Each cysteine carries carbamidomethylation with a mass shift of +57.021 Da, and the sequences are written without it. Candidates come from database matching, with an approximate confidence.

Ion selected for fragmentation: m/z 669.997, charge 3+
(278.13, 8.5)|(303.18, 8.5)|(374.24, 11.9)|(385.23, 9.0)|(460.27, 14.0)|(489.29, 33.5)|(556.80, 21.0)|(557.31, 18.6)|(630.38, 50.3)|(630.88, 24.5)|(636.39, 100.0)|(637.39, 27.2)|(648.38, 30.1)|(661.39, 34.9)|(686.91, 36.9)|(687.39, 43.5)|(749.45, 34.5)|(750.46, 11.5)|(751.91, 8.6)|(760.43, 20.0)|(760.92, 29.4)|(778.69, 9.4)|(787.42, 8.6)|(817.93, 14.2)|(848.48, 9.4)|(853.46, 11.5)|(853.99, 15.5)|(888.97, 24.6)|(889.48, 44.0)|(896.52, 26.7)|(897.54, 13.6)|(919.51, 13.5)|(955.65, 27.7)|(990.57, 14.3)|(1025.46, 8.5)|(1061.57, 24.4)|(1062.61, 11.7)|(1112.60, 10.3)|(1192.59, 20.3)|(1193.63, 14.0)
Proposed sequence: AFHAVCTPDIFLFDAAGR
Certainty: near certain, 99%
Calculated mass: 2006.9673 Da
Intensity explained: 52%
Backbone bonds with an ion: 8 of 17
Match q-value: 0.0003
Species: Acidithiobacillus caldus
Measured neutral mass: 2006.969 Da
Peak annotations:
m/z 303.18: y3
m/z 374.24: y4
m/z 489.29: y5
m/z 556.80: b10++
m/z 630.38: b11++
m/z 636.39: y6
m/z 637.39: y6 isotope
m/z 686.91: b12++
m/z 749.45: y7
m/z 750.46: y7 isotope
m/z 760.43: b13++
m/z 787.42: b7
m/z 817.93: b14++ or y15-H2O++
m/z 853.46: b15++
m/z 888.97: b16++
m/z 896.52: y8
m/z 897.54: y8 isotope
m/z 1112.60: b10

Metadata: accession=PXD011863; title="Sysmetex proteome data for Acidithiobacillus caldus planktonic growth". Organism(s): Acidithiobacillus caldus. Recorded for this sample: material: planktonic cells. The digest was prepared with trypsin. Instrument = LTQ Orbitrap Elite. Fragment tolerance: 0.5 m/z.